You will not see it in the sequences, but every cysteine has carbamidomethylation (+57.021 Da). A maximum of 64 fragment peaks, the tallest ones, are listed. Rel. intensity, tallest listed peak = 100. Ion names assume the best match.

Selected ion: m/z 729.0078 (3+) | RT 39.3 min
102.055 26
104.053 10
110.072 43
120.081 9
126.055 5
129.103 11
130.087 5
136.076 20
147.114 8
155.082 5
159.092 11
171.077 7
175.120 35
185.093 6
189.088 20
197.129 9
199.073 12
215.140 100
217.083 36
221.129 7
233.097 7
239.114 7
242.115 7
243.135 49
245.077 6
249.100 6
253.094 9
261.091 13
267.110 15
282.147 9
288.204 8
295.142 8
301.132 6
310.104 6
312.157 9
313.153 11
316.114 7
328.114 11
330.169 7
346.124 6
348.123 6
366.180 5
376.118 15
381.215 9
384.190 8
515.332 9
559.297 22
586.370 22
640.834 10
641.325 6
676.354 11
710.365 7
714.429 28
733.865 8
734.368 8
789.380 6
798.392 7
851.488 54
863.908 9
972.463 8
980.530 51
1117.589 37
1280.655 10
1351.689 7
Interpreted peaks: 102.055 (imm. E), 104.053 (imm. M), 110.072 (imm. H), 136.076 (imm. Y), 175.120 (y1), 189.088 (internal ES-CO), 199.073 (internal ES-H2O), 215.140 (a2), 217.083 (internal ES), 233.097 (internal EM-CO), 239.114 (internal HE-CO), 243.135 (b2), 245.077 (internal ED), 249.100 (internal HE-H2O), 261.091 (internal EM), 267.110 (internal HE), 288.204 (y2), 301.132 (internal YH), 312.157 (b3-H2O), 316.114 (internal EDA), 328.114 (internal ESE-H2O), 330.169 (b3), 346.124 (internal ESE), 348.123 (internal SEM), 376.118 (internal MED), 515.332 (y4), 559.297 (y9 2+), 586.370 (y5), 640.834 (y10 2+), 676.354 (y11 2+), 714.429 (y6), 733.865 (y12 2+), 734.368 (y12 2+ isotope), 789.380 (y13-H2O 2+), 798.392 (y13 2+), 851.488 (y7), 863.908 (y14 2+), 980.530 (y8), 1117.589 (y9), 1280.655 (y10), 1351.689 (y11)
Best hit: LESEMEDAYHEHQANLLR
Match probability: 0.99
Mods: none | Molecular formula: C92H141N27O33S | Mass error: +5.0 ppm | Matched intensity: 81% | From protein: Splicing factor, proline- and glutamine-rich (SFPQ, P23246) | Residues: 519-536 | Organism: Homo sapiens | Order not fixed by the main ion series: L1-E2, N15-L16

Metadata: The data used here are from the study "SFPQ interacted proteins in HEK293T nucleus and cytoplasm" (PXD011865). The sample derives from Homo sapiens. The study examines how the splicing factor SFPQ supports EMCV replication, including its relocation to the cytoplasm and interaction with ribosomal proteins. Endogenous SFPQ was immunoprecipitated from nuclear and cytoplasmic fractions of HEK293T cells, and interacting proteins were identified by mass spectrometry. The sample: strain: HEK293T; material: nuclear fraction; extract: anti-SFPQ immunoprecipitation. The protein sample was treated with trypsin for digestion. Instrument: LTQ Orbitrap Elite (fragmentation by HCD).